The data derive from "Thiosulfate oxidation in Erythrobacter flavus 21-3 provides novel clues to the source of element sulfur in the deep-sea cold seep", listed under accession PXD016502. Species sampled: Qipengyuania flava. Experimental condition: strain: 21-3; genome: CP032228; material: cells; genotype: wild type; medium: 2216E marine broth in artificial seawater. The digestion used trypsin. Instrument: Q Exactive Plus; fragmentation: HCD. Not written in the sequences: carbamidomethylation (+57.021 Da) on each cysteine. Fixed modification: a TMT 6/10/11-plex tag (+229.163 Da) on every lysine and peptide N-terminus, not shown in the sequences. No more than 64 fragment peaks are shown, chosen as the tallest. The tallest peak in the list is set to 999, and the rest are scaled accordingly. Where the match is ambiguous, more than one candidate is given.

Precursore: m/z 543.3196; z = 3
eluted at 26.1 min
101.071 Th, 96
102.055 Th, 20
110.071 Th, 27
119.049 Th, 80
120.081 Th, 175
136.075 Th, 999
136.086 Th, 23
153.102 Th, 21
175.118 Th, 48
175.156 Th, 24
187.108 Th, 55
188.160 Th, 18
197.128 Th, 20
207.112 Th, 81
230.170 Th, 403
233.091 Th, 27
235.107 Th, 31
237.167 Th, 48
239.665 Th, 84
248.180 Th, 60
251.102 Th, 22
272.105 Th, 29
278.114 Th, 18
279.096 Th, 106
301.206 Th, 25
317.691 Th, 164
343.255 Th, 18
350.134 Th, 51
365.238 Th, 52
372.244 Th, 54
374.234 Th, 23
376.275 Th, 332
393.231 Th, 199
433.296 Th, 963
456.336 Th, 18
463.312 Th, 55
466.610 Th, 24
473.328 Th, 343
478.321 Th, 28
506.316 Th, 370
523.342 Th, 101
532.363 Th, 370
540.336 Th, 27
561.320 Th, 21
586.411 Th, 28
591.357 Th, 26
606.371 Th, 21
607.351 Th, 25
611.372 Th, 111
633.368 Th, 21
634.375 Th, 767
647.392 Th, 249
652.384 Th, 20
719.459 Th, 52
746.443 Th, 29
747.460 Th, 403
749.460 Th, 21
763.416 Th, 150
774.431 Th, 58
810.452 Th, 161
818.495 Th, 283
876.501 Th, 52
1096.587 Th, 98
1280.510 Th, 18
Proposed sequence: YIQLAYDVGK - secure
Modified residues: only the fixed ones | Calculated monoisotopic mass: 1626.9387 Da | Precursor error: -1.1 ppm | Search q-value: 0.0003 | Precursor neutral mass: 1626.937 Da | Order not shown by the fragments: none
Fragment ions: Imm-Q = 101.071; Imm-Y = 136.075; internal AY-CO = 207.112; tag ion = 230.170; internal AY = 235.107; internal YD-CO = 251.102; internal YD = 279.096; internal AYD = 350.134; a1 = 365.238; y1 = 376.275; b1 = 393.231; y2 = 433.296; a2 = 478.321; b2 = 506.316; y3 = 532.363; b3 = 634.375; y4 = 647.392; a4 = 719.459; b4 = 747.460; y5 = 810.452; b5 = 818.495; b7 = 1096.587